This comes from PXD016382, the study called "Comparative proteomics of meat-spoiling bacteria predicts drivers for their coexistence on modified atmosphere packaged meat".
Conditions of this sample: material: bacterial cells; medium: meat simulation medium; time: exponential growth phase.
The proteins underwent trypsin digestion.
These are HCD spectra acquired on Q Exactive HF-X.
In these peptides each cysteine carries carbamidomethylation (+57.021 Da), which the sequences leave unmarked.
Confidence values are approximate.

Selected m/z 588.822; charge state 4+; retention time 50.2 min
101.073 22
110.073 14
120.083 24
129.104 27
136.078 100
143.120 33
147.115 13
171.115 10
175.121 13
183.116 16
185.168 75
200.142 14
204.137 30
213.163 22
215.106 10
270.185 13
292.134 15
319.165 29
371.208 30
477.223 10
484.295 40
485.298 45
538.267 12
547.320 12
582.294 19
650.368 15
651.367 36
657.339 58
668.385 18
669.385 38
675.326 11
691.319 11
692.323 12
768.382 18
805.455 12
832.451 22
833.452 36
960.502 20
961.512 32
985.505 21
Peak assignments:
y1-H2O: 129.104
Imm-Y: 136.078
y1: 147.115
a2: 185.168
y2: 204.137
b2: 213.163
b3: 270.185
y3: 319.165
y17^3: 657.339
y17^2: 985.505
Sequence: VIGLPGDKLEYKDDTLYIN[+0.9840]GK (highly likely, 85%)
Modifications: deamidation on N19; Theoretical neutral mass: 2351.2260 Da; Share of listed intensity explained: 38%; Cleavages seen: 6 of 20; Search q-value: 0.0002; Source protein: Signal peptidase I (lepB, A0A1D2KW30); Location: 80-100; Protein's organism: Brochothrix thermosphacta; Order not shown by the fragments: V1-I2, P5-I18